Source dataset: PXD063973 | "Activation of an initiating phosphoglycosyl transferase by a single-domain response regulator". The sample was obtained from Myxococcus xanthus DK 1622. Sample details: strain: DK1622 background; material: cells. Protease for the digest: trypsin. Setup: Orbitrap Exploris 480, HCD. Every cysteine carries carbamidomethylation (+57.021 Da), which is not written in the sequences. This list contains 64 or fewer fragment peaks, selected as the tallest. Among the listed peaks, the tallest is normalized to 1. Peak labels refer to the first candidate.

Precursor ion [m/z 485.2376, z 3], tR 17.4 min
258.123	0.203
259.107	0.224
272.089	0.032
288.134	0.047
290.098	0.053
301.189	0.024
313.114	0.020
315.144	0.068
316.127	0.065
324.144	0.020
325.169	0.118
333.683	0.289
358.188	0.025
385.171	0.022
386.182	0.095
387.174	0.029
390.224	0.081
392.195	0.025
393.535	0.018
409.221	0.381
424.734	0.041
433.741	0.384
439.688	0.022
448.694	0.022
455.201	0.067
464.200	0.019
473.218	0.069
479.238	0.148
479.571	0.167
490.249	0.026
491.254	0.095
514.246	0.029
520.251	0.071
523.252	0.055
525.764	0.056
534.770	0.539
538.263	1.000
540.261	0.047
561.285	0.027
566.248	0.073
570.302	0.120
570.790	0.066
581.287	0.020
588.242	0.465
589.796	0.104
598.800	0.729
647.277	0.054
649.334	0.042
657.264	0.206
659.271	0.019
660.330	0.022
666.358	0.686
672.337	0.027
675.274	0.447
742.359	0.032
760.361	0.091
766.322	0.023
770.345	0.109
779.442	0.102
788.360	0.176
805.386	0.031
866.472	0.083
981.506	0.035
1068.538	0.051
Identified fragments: no ion series assigned
Likeliest peptide: no peptide assigned